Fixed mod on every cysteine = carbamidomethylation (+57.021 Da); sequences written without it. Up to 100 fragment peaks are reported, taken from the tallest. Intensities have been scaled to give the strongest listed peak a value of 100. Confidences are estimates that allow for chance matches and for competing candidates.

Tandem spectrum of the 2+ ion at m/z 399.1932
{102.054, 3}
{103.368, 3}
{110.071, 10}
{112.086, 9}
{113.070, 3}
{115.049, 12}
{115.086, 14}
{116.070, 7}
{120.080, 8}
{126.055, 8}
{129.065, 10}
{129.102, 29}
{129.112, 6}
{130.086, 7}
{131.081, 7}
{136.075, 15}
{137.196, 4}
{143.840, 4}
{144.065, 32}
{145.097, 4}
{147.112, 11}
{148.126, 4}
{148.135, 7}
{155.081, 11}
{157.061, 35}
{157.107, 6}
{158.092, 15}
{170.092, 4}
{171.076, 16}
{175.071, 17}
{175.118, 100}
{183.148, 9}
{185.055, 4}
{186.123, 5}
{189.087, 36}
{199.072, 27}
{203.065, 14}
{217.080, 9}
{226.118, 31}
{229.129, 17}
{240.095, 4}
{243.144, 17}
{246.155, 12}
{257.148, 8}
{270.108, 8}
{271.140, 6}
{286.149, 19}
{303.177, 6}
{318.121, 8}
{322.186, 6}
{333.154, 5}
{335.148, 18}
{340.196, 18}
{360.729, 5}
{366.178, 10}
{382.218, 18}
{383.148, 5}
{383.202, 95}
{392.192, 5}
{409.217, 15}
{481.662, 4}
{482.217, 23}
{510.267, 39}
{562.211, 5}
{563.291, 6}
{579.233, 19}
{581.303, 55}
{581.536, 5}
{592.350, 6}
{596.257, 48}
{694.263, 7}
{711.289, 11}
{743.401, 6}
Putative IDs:
#1 DTATYAR 0.98
Modified residues: none; Calculated mass: 796.3715 Da; Matched intensity: 35%; Cleavages seen: 5 of 6; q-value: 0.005; Stretches of unproven order: D1-T2
Labelled peaks: imm(R-NH3) = 112.086, imm(R) = 129.112, imm(Y) = 136.075, y(1)-H2O = 157.107, y(1)-NH3 = 158.092, y(1) = 175.118, a(2) = 189.087, b(2)-H2O = 199.072, b(2) = 217.080, y(2)-NH3 = 229.129, y(2) = 246.155, b(3)-H2O = 270.108, y(3)-NH3 = 392.192, y(3) = 409.217, y(4) = 510.267, y(5)-H2O = 563.291, y(5) = 581.303

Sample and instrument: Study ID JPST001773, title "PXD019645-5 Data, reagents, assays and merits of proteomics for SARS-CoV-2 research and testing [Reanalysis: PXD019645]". The protein sample was treated with trypsin for digestion. Measured on Orbitrap Fusion Lumos.